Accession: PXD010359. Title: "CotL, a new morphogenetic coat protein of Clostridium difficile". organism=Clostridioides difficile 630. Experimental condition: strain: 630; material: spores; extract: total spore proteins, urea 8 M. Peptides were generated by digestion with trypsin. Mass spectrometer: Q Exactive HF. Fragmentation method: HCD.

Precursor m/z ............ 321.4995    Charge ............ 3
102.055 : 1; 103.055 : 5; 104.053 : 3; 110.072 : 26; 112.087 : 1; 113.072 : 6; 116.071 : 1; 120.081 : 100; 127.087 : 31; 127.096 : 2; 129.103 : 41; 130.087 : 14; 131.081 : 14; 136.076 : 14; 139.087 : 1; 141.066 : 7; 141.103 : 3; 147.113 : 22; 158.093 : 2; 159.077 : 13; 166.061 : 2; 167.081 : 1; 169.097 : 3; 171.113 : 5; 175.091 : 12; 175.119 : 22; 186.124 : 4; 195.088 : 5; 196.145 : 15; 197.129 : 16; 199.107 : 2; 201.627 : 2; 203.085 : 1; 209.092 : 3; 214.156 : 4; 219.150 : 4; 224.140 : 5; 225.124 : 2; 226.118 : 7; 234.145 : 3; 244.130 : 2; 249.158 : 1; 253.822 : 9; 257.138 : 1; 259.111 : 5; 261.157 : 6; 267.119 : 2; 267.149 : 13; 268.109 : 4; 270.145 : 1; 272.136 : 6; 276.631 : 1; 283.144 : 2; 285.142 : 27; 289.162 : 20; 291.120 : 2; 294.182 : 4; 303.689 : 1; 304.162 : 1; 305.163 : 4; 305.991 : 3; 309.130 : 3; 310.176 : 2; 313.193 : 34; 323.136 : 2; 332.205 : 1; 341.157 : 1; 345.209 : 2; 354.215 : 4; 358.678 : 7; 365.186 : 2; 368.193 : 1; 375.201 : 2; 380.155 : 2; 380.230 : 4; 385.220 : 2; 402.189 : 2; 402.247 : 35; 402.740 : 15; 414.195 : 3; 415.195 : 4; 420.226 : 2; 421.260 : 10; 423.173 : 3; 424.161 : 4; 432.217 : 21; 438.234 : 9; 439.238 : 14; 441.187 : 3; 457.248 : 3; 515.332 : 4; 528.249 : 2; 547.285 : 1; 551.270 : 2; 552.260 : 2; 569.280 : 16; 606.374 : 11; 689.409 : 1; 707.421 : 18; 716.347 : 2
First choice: VFFHGNNK (secure)
Modified residues: none
Molecular formula: C45H63N13O11
Matched intensity: 40%
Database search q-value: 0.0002
Source protein: Diaminopimelate decarboxylase (lysA, Q188C1)
Location: 104-111
Organism: Clostridioides difficile
Stretches of unproven order: V1-F2
Fragment matches: imm. H 110.072, imm. F 120.081, y1-18 129.103, y1-17 130.087, y2(2+) 131.081, y1 147.113, a2 219.150, y2-17 244.130, y2 261.157, y5-17(2+) 276.631, y5(2+) 285.142, int HGN 309.130, y6(2+) 358.678, y3 375.201, y4-17 415.195, int HGNN 423.173, y4 432.217, y5 569.280, y6 716.347